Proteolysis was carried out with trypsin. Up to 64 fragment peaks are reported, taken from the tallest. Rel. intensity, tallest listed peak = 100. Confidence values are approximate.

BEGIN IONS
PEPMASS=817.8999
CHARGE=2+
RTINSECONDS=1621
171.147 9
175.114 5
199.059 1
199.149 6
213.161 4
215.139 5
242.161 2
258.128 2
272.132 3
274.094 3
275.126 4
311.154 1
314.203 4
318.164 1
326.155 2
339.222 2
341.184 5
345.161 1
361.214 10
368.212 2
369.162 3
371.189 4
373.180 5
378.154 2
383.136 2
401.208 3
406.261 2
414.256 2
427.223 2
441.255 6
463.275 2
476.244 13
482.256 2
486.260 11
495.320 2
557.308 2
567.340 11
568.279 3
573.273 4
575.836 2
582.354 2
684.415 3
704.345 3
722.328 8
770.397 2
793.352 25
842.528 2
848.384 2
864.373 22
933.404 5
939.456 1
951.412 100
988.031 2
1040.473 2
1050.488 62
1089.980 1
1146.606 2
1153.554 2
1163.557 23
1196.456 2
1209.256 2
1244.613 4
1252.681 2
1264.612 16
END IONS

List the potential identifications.
VAGE(me)TLVSAAMDDSVR
Estimated confidence: 85%
Could also be: something unlisted, 15%

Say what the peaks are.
{"175.114": "y1", "361.214": "y3", "476.244": "y4", "722.328": "y6", "793.352": "y7", "864.373": "y8", "951.412": "y9", "1050.488": "y10", "1163.557": "y11", "1264.612": "y12", "704.345": "y13^2", "371.189": "b4", "684.415": "b7", "573.273": "y5-H2O", "933.404": "y9-H2O", "213.161": "internal LV", "215.139": "internal TL", "314.203": "internal TLV"}

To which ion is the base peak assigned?
At m/z 951.412 the ion is y9, which denotes the last 9 residues (SAAMDDSVR), charge 1+.

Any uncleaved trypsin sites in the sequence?
No, none.

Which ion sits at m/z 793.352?
The ion y7 accounts for m/z 793.352: the last 7 residues (AMDDSVR), charge 1+.